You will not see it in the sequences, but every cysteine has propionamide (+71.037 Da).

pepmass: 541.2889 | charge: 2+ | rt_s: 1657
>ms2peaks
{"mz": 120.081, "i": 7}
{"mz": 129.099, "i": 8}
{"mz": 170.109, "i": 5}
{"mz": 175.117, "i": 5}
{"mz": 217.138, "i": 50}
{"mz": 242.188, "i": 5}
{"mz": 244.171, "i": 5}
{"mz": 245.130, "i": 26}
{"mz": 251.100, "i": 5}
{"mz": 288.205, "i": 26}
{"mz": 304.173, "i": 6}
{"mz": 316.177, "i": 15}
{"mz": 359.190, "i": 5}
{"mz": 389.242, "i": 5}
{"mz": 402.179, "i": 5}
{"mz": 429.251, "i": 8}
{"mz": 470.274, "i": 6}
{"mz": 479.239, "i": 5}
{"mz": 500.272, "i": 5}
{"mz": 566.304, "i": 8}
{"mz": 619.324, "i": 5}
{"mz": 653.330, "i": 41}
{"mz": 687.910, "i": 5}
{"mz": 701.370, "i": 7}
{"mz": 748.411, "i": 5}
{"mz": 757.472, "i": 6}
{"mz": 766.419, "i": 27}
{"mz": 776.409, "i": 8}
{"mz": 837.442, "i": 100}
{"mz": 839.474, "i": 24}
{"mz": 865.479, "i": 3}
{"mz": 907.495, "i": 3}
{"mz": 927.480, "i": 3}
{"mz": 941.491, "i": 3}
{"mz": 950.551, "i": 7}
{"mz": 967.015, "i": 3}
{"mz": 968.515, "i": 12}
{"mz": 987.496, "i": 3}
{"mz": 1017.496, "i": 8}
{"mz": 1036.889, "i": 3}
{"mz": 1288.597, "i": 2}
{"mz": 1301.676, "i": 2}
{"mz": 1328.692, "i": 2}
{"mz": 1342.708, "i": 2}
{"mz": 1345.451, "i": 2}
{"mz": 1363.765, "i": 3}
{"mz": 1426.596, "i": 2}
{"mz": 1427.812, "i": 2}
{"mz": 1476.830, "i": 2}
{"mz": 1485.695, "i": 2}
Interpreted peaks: 175.117 (y1 +R) | 288.205 (y2 +I) | 566.304 (y4 +YD) | 653.330 (y5 +S) | 766.419 (y6 +L) | 837.442 (y7 +A) | 245.130 (b2 +ML) | 429.251 (b4 +AL) | 748.411 (y6-18) | 217.138 (a2) | 251.100 (SY internal)
Leading candidate: MLALSYDIR - confident
Modified residues: none
Calculated mass: 1080.5638 Da
Explained intensity: 59%
Organism: Dicentrarchus labrax
Precursor neutral mass: 1080.563 Da

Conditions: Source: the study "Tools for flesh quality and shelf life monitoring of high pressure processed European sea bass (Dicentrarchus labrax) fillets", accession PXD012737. Source species: Dicentrarchus labrax. The study tests how high pressure processing (600 MPa, 25 °C, 5 min) affects the quality and shelf life of European sea bass fillets stored at 2 °C, compared with unprocessed control fillets. Label-free SWATH-MS proteomics was run on pooled myofibrillar and sarcoplasmic protein extracts from control and processed fillets after short-term and long-term storage. The sample: run type: pooled QC. The proteins underwent trypsin digestion. Data were collected on TripleTOF 5600.